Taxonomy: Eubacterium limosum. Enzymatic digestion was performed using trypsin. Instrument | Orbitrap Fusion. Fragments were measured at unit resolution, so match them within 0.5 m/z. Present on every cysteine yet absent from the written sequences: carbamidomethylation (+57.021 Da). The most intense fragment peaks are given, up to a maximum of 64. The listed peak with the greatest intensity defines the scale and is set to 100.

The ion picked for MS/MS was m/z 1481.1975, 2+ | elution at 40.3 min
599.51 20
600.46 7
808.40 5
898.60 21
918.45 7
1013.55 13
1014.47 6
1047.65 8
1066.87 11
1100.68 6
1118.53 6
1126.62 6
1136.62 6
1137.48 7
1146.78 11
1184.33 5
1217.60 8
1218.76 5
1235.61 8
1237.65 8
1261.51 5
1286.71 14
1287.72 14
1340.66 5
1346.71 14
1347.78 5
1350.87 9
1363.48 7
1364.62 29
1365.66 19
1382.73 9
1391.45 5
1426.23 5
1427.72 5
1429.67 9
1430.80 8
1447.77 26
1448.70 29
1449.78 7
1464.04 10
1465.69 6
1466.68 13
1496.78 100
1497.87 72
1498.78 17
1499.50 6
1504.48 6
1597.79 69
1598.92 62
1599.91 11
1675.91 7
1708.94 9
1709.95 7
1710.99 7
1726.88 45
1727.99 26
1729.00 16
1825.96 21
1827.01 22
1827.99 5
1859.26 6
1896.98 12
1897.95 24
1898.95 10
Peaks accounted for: 599.51 -> y5 | 898.60 -> y8 | 1013.55 -> y9 | 1126.62 -> y10 | 1286.71 -> y11 | 1496.78 -> y13 | 1597.79 -> y14 | 1726.88 -> y15 | 1825.96 -> y16 | 1896.98 -> y17 | 808.40 -> b6 | 1136.62 -> b9 | 1235.61 -> b10 | 1364.62 -> b11 | 1465.69 -> b12 | 1675.91 -> b14 | 1382.73 -> y12-NH3 | 1708.94 -> y15-H2O | 918.45 -> b7-H2O | 1118.53 -> b9-H2O | 1217.60 -> b10-H2O | 1346.71 -> b11-H2O | 1447.77 -> b12-H2O | 1448.70 -> b12-NH3 | 600.46 -> y5+i | 1014.47 -> y9+i | 1218.76 -> b10-H2O+i | 1287.72 -> y11+i | 1347.78 -> b11-H2O+i | 1365.66 -> b11+i | 1449.78 -> b12-NH3+i | 1497.87 -> y13+i | 1598.92 -> y14+i | 1727.99 -> y15+i | 1827.01 -> y16+i
Likeliest peptide: WM(ox)M(ox)DIVQEAVETPLCIDSPDPEILK, good
Modified residues: oxidation on M2 and oxidation on M3
Chemical formula: C129H205N29O44S3
Precursor mass error: -1.8 ppm
Explained intensity: 75%
From protein: Methylcorrinoid:tetrahydrofolate methyltransferase (mtqA, P0DX08)
Protein's organism: Eubacterium limosum
Precursor neutral mass: 2960.380 Da
Order taken from the database: W1-V6, Q7-E8, P13-L14, S18-D20, P21-K25